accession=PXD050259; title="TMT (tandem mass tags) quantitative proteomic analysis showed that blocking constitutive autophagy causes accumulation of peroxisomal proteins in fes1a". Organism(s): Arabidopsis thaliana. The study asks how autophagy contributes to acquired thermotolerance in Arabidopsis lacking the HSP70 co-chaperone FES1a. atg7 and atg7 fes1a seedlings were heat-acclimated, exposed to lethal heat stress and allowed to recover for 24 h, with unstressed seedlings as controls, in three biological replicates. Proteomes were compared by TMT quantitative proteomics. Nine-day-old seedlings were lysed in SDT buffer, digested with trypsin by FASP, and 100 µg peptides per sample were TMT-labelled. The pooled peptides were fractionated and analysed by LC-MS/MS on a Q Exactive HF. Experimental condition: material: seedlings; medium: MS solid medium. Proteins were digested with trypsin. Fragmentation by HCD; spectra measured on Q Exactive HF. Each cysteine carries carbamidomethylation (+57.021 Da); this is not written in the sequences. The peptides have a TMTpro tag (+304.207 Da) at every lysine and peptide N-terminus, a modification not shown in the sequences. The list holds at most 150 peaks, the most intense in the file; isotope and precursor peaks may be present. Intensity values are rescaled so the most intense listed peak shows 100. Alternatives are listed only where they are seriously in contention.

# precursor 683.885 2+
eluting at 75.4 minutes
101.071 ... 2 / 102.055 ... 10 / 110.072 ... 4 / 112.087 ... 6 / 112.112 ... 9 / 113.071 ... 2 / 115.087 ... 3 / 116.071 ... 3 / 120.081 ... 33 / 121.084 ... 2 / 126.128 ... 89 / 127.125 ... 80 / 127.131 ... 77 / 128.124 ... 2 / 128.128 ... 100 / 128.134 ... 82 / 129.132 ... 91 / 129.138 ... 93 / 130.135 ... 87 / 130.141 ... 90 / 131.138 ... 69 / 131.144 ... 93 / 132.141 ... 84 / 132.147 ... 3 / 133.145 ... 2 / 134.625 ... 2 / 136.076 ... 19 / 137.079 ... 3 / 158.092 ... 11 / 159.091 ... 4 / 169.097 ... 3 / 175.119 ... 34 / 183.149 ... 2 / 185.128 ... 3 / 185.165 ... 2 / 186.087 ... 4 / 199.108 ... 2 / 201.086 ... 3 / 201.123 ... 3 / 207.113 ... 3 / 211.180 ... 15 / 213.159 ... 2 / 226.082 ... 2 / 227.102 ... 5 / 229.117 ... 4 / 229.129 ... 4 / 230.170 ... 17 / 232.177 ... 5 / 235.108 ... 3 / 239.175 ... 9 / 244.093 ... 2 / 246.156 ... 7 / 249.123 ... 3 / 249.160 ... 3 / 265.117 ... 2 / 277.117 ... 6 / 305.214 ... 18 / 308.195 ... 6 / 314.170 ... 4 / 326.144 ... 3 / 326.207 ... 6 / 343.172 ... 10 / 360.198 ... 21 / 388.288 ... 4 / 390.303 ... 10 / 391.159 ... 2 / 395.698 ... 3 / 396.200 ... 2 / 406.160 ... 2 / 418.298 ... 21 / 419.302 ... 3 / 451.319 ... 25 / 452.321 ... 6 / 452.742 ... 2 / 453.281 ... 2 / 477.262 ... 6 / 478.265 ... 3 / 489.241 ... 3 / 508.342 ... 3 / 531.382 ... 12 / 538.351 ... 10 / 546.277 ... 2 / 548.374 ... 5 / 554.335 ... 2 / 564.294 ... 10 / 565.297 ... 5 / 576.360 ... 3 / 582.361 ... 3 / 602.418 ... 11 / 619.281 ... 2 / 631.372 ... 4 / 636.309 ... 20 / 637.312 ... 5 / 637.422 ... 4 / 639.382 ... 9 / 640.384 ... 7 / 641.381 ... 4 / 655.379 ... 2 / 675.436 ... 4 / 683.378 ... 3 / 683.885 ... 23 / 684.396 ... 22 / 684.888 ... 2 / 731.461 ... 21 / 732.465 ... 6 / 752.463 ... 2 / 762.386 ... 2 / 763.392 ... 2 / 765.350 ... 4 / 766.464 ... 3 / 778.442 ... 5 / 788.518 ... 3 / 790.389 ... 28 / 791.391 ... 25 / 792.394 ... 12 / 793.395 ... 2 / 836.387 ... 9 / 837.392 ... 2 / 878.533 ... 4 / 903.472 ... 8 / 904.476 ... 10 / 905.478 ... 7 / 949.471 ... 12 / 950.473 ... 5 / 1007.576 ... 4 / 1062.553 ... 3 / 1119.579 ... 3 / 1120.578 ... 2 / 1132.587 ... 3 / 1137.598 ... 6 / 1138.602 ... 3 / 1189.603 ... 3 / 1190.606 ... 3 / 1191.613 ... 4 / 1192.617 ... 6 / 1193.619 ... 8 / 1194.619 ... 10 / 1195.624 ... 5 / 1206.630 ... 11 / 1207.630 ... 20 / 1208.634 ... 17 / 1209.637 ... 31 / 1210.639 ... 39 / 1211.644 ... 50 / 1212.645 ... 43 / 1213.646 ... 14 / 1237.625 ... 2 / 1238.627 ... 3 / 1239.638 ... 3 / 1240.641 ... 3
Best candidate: LLAEFENAR
Confidence: confident, 99%
Close rivals: none
PTMs: only the fixed ones
Elemental formula: C55[13C]7H100N14[15N]2O18
Monoisotopic mass: 1365.7577 Da
Matched intensity: 65%
Bonds covered: 8 of 8
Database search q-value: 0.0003
Matched peaks:
imm. E 102.055
imm. R-NH3 112.087
imm. F 120.081
imm. F 13C 121.084
tag reporter 126.128
tag reporter 127.125
tag reporter 127.131
tag reporter 128.124
tag reporter 128.128
tag reporter 128.134
tag reporter 129.132
tag reporter 129.138
tag reporter 130.135
tag reporter 130.141
tag reporter 131.138
tag reporter 131.144
tag reporter 132.141
tag reporter 132.147
tag reporter 133.145
y1-NH3 158.092
y1 175.119
y2-NH3 229.129
y2 246.156
cleaved tag 305.214
int LAE 314.170
y3-NH3 343.172
y3 360.198
a1 390.303
int FEN 391.159
int EFE 406.160
b1 418.298
b1 13C 419.302
y4 489.241
b2 531.382
b3 602.418
y5-NH3 619.281
y5 636.309
y5 13C 637.312
precursor++ 683.885
b4 731.461
b4 13C 732.465
y6 765.350
y7 836.387
y7 13C 837.392
b5 878.533
y8 949.471
y8 13C 950.473
b6 1007.576